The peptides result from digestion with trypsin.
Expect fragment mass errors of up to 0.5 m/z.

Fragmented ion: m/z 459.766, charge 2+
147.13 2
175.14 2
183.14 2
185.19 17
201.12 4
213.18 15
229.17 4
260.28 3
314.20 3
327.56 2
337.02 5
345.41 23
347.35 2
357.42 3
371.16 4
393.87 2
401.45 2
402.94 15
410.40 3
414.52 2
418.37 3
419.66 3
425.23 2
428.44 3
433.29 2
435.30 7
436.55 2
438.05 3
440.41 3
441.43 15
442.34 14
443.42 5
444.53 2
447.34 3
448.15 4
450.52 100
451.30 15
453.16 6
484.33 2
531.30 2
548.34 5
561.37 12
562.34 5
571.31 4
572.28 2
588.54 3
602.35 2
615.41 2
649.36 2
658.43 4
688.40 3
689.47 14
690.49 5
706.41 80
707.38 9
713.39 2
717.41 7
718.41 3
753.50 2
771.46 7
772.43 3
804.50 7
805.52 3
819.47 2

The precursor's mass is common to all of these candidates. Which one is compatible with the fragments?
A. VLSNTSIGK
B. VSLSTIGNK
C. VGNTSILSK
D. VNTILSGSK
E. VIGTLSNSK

Choice E (VIGTLSNSK).

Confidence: 99%
Peak labels: 450.52 precursor-H2O++, 706.41 y7, 185.19 a2, 213.18 b2, 689.47 y7-NH3, 707.38 y7 iso1, 435.30 y4, 690.49 y7-NH3 iso1, 548.34 y5, 371.16 b4, 571.31 b6, 688.40 y7-H2O, 484.33 b5, 531.30 y5-NH3, 147.13 y1, 649.36 y6, 819.47 y8